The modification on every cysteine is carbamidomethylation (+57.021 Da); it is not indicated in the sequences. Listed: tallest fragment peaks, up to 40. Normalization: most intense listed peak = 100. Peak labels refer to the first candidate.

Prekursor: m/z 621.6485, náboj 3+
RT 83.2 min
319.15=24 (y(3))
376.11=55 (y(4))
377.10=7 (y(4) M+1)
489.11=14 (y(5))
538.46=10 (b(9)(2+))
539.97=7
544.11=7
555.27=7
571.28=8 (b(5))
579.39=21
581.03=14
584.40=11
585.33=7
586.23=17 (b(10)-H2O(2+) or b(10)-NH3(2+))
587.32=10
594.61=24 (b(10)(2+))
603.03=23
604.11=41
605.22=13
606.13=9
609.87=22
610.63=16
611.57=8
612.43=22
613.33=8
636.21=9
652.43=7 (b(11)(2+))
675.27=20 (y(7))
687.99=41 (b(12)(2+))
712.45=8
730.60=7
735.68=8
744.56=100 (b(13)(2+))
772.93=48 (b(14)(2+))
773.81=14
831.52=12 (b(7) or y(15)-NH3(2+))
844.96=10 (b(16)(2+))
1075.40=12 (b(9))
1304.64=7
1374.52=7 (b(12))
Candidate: SPCIIFIDEIDAIGGSR (90%)
Elemental formula: C81H131N21O27S | Theoretical neutral mass: 1861.9244 Da | Precursor error: -0.4 ppm | Cleavages seen: 8 of 16 | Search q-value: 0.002 | Residues the ladder does not order: S1-I5, F6-E9, G15-S16

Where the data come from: Protease: trypsin. Dissociation method: CID. Fragment masses are of low resolution, good to about 0.5 m/z.